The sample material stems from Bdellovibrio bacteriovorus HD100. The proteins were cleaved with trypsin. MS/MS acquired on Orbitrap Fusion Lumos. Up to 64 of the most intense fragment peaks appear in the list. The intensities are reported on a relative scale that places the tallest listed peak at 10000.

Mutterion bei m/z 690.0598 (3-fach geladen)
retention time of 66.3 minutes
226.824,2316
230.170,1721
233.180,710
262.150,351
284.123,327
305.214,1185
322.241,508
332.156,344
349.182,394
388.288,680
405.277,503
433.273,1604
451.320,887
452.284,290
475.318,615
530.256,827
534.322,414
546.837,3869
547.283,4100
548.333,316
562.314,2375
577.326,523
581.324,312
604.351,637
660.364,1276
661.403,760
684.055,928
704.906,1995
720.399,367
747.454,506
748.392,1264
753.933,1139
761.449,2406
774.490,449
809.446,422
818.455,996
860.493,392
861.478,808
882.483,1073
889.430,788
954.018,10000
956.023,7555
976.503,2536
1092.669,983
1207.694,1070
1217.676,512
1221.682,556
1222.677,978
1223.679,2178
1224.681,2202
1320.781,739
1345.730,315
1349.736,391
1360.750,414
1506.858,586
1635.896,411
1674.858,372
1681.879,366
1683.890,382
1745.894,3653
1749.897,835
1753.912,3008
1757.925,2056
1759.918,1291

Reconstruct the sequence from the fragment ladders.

Precursor: m/z 690.0598; charge: 3+; neutral mass: 2067.158 Da.

From the C-terminus, the y series, with water plus one proton (19.018) as its origin:
y2 262.150: +243.132 = possibly R + S
y3 349.182: +87.032 = S
y5 547.283: +198.101 = possibly P + T
y6 660.364: +113.081 = L/I
y7 1092.669: +432.305 = K(+304.21)
y8 1207.694: +115.025 = D
y9 1320.781: +113.087 = L/I
y10 1506.858: +186.077 = W
y11 1635.896: +129.038 = E
End of the y ladder to MH+: 432.27 = Q with the terminal +304.21

Here is the b series, read from the N-terminus and starting from a proton (1.007):
b1 433.273: +432.266 = Q with the terminal +304.21
b2 562.314: +129.041 = E
b3 748.392: +186.078 = W
b4 861.478: +113.086 = L/I
b5 976.503: +115.025 = D

That gives [TMTpro]-QEWLDK[TMTpro]L[198.101]S[243.132]; these steps do not settle the rest. L stands for leucine or isoleucine, which have the same mass.

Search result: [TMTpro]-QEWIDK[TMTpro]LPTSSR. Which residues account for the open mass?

PT accounts for the 198.101 gap (calc. 198.100).
SR accounts for the 243.132 gap (calc. 243.133).
Peptide mass: 2067.161 Da (calculated).

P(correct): 99%
Fragment ions:
  547.283 y5
  546.837 y7 2+
  976.503 b5
  761.449 b7 2+
  562.314 b2
  704.906 b6 2+
  433.273 b1
  660.364 y6
  748.392 b3
  305.214 cleaved tag
  753.933 y10 2+
  1207.694 y8
  818.455 y11 2+
  1092.669 y7
  684.055 prec-H2O 3+
  530.256 y5-NH3
  861.478 b4
  1320.781 y9
  604.351 y8 2+
  1506.858 y10
  405.277 a1
  809.446 y11-H2O 2+
  534.322 a2
  1635.896 y11
  349.182 y3
  860.493 b9 2+
  720.399 a3
  262.150 y2
  332.156 y3-NH3